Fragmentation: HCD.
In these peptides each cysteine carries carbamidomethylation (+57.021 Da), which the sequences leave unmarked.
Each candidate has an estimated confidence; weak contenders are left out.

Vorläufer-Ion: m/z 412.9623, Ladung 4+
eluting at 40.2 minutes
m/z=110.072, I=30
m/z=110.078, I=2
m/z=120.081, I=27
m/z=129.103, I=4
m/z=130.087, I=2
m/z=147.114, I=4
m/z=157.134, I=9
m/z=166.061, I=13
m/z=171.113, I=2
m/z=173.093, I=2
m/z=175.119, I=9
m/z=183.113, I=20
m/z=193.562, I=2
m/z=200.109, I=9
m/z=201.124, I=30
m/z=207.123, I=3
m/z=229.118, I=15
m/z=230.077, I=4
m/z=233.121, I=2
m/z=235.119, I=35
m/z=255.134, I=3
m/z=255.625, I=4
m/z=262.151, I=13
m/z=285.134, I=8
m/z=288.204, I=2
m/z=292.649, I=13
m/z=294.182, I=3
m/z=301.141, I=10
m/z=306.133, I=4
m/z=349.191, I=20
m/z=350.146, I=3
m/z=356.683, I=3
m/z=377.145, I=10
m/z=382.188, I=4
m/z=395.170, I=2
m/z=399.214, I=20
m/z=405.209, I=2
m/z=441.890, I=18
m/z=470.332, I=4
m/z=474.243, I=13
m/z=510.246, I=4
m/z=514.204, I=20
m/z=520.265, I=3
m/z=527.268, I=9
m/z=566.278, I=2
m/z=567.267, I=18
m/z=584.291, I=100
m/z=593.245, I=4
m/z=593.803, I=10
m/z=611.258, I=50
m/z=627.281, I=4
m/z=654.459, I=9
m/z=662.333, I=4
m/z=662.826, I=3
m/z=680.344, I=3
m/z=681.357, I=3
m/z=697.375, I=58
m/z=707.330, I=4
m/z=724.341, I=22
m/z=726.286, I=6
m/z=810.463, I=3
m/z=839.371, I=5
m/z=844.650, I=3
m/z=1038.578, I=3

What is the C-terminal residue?
R = arginine.

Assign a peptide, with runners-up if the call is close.
LDPHFNDILGQHSR (prob. 0.99)

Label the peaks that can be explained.
584.291 -> y5, 697.375 -> y6, 611.258 -> internal PHFND, 235.119 -> internal PH, 201.124 -> a2, 110.072 -> H immonium, 120.081 -> F immonium, 724.341 -> b6, 399.214 -> y3, 349.191 -> y6^2+, 514.204 -> internal HFND, 441.890 -> y11^3+, 567.267 -> y5-NH3, 229.118 -> b2, 474.243 -> y12^3+, 262.151 -> y2, 292.649 -> y5^2+, 593.803 -> y10^2+, 377.145 -> internal FND, 200.109 -> y3^2+, 527.268 -> y4, 175.119 -> y1, 285.134 -> internal HF, 839.371 -> b7, 662.333 -> y11^2+, 255.625 -> y4-NH3^2+, 510.246 -> y4-NH3, 382.188 -> y3-NH3, 230.077 -> internal ND, 680.344 -> y6-NH3, 350.146 -> internal DPH, 255.134 -> y4-H2O^2+, 810.463 -> y7, 520.265 -> y9^2+, 207.123 -> internal PH-CO, 566.278 -> y5-H2O, 171.113 -> internal LG

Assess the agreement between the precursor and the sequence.
A theoretical m/z of 412.9602 puts the error at +5.1 ppm.

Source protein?
Casein kinase II subunit alpha' (CSNK2A2, P19784), residues 266 to 279.

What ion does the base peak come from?
m/z 584.291 is due to y5, that is, the last 5 residues (GQHSR), charge 1+.

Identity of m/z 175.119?
Peak m/z 175.119 -> y1: the last residue (R), charge 1+.